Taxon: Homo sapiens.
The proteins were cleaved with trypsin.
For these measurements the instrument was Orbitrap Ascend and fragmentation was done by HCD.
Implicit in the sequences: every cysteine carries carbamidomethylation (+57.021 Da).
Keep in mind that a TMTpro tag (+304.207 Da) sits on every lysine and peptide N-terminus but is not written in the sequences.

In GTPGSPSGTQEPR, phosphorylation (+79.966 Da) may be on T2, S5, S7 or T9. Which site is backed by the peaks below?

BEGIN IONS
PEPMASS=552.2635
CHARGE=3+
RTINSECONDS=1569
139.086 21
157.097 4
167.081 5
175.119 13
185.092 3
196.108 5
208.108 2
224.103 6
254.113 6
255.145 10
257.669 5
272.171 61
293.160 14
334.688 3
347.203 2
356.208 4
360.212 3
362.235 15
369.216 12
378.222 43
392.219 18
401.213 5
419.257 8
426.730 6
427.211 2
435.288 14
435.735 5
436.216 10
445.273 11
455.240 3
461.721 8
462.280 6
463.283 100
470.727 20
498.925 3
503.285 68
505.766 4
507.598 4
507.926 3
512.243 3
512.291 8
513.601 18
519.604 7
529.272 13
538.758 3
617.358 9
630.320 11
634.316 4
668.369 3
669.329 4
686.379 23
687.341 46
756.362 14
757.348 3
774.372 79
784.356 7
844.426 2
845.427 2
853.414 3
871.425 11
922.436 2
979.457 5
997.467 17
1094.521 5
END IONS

The modification is located at S5, i.e. GTPGS(ph)PSGTQEPR. It is S5, and not S7, that fits y8++ at 436.216, y7 at 774.372 and y8 at 871.425. With the modification on S5 there is a fit to b2 at 463.283 and b4 at 617.358; with it on T2 there is not. Compatible with y5 at 630.320, y6 at 687.341 and y7 at 774.372: S5. Not compatible: T9.

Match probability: 99%
Fragment ions: 157.097 (int PS-CO), 167.081 (int PS-H2O), 175.119 (y1), 185.092 (int PS), 255.145 (y2-NH3), 272.171 (y2), 362.235 (b1), 401.213 (y3), 427.211 (y8-H2O++), 435.288 (a2), 436.216 (y8++), 445.273 (b2-H2O), 463.283 (b2), 470.727 (y9-H3PO4++), 512.243 (y4-NH3), 519.604 (p-H3PO4+++), 529.272 (y4), 617.358 (b4), 630.320 (y5), 669.329 (y6-H2O), 686.379 (b5-H3PO4), 687.341 (y6), 756.362 (y7-H2O), 757.348 (y7-NH3), 774.372 (y7), 784.356 (b5), 853.414 (y8-H2O), 871.425 (y8), 997.467 (y10-H3PO4), 1094.521 (y11-H3PO4)